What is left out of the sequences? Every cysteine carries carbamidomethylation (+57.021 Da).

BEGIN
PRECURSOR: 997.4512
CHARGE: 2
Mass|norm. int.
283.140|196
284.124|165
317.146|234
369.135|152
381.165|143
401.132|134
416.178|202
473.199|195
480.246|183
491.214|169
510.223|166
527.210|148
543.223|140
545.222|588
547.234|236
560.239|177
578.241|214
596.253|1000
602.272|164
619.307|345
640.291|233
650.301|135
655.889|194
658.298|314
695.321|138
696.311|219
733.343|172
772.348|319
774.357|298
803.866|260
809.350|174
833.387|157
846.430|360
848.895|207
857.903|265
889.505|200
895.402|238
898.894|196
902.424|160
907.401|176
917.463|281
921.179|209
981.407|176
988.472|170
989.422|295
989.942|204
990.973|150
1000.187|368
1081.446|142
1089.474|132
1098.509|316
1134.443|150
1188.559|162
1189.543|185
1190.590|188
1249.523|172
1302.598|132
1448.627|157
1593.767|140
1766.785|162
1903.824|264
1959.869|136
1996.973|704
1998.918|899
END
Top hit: NSVDELNNNVEAVSQTSSS
How sure: high
Not ruled out: nothing close
PTMs: none
Formula: C78H128N24O37
Calculated mass: 1992.8872 Da
Precursor mass error: +0.3 ppm
Share of listed intensity explained: 26%
Protein match: Fibrinogen beta chain (FGB, P02675)
Residues: 125-143
Order not fixed by the main ion series: N1-D4, L6-N7, N8-V10, E11-A12, S14-Q15, T16-S19
Peak annotations:
381.165: y4
596.253: y6
695.321: y7
895.402: y9
416.178: b4
545.222: b5
772.348: b7
491.214: y5-H2O
578.241: y6-H2O
283.140: b3-H2O
284.124: b3-NH3
527.210: b5-H2O
640.291: b6-H2O
317.146: SQT internal

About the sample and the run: The sample originates from Homo sapiens. Peptides were generated by digestion with trypsin. Acquisition instrument: timsTOF Pro. Where isotope peaks gave a fragment's charge, it was converted to its singly charged m/z.